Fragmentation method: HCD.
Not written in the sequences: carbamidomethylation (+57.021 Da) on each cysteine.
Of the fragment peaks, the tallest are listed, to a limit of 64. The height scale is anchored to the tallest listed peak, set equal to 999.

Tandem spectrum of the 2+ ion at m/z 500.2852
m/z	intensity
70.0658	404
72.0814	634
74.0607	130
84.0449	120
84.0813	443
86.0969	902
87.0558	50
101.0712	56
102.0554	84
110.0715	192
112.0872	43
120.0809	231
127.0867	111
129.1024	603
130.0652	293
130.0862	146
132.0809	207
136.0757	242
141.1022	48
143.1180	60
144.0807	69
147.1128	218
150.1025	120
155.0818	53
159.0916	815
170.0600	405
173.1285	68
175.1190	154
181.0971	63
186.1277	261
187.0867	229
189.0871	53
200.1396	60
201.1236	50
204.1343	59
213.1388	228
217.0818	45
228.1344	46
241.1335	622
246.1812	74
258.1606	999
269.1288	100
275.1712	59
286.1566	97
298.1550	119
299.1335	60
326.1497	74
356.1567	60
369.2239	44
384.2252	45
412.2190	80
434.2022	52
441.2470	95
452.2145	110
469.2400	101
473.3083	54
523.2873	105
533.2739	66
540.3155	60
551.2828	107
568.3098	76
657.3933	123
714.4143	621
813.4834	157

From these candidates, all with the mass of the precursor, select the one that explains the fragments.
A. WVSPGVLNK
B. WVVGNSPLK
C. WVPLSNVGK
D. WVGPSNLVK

Option D, WVGPSNLVK. Series b and y, matched ions: 5 for A, 4 for B, 5 for C and 7 for D.

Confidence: 0.99
Identified fragments: immonium P at 70.0658, immonium V at 72.0814, immonium K-NH3 at 84.0813, immonium L/I at 86.0969, immonium N at 87.0558, int(GP-CO) at 127.0867, y_1-H2O at 129.1024, y_1-NH3 at 130.0862, y_1 at 147.1128, int(GP) at 155.0818, immonium W at 159.0916, int(NL-CO) at 200.1396, int(NL) at 228.1344, y_2 at 246.1812, a_2 at 258.1606, b_2 at 286.1566, int(PSN) at 299.1335, int(GPSN) at 356.1567, int(PSNL) at 412.2190, y_4 at 473.3083, y_6 at 657.3933, y_7 at 714.4143, y_8 at 813.4834